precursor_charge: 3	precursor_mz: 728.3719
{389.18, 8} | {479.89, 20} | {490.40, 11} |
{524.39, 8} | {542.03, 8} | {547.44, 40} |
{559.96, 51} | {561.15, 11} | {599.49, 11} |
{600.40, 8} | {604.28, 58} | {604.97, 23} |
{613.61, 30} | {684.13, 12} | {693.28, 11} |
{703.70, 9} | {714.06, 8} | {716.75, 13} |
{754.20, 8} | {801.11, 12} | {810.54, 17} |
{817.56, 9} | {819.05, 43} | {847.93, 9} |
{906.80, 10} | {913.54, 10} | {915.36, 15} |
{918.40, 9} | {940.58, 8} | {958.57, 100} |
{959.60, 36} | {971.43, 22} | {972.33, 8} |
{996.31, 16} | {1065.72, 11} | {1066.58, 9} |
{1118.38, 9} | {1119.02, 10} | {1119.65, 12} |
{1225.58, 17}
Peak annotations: y3 at 389.18, y9 2+ at 479.89, y4 at 490.40, b9-H2O 2+ at 524.39, y5 at 547.44, y10 2+ at 559.96, b10-H2O 2+ at 604.28, b10 2+ at 613.61, y12 2+ at 684.13, b7 at 817.56, b14 2+ at 819.05, b8 at 918.40, y9-H2O at 940.58, y9 at 958.57, y9 isotope at 959.60, b18-H2O 2+ at 996.31, b9 at 1065.72, b9 isotope at 1066.58, b10 at 1225.58
Rank 1: DDRLGFLTFC[Carbamidomethyl]PSNLGTTIR
Assignment confidence: 90%
Molecular formula: C95H151N27O30S
Calculated mass: 2182.0841 Da
Measured neutral mass: 2182.094 Da
Order not shown by the fragments: D1-L7, P11-L14, T17-R19

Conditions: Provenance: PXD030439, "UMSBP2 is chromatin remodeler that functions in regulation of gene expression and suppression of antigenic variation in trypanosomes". The biological material was derived from Trypanosoma brucei. The digest was prepared with trypsin. Instrument: LTQ Orbitrap, CID. Fragment masses are of low resolution, good to about 0.5 m/z.